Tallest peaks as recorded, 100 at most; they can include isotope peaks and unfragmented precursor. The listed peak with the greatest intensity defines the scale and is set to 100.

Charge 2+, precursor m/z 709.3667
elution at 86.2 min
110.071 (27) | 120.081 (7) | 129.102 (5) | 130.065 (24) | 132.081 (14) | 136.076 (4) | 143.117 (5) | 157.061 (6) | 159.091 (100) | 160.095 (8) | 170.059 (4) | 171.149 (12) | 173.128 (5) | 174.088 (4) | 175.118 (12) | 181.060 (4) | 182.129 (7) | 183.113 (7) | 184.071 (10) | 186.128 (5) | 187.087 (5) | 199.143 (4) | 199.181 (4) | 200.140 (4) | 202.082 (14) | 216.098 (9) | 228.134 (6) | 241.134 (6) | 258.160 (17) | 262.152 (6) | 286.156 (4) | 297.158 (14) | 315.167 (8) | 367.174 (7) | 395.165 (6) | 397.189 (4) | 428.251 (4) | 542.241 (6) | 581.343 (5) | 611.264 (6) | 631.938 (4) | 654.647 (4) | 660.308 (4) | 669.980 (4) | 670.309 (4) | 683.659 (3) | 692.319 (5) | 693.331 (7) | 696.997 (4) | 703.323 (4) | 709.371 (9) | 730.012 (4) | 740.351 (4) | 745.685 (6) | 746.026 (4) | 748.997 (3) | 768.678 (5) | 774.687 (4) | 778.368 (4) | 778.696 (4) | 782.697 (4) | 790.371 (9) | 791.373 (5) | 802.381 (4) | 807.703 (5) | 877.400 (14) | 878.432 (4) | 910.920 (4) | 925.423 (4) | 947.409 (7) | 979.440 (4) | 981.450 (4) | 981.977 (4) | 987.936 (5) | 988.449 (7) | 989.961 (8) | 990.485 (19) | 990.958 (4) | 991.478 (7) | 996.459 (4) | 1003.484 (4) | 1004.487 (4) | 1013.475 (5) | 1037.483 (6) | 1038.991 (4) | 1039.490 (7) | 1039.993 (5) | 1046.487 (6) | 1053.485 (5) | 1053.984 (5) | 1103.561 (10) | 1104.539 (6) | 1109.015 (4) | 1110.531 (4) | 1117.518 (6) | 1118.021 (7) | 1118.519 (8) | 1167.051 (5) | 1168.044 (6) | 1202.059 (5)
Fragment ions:
* 174.088 = a(2)+
* 175.118 = y(1)+
* 184.071 = b(2)-H2O+
* 202.082 = b(2)+
* 297.158 = b(3)-H2O+
* 315.167 = b(3)+
* 428.251 = b(4)+
* 709.371 = prec++
* 790.371 = y(6)+
* 791.373 = y(6)+ iso1
* 877.400 = y(7)+
* 990.485 = y(8)+
* 1103.561 = y(9)+
ID: [+57.0215]-GSIIISPC[+57.0215]VVC[+57.0215]R
Probability correct: 0.70

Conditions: Peptides were produced with trypsin as the protease. Fragmentation method: HCD.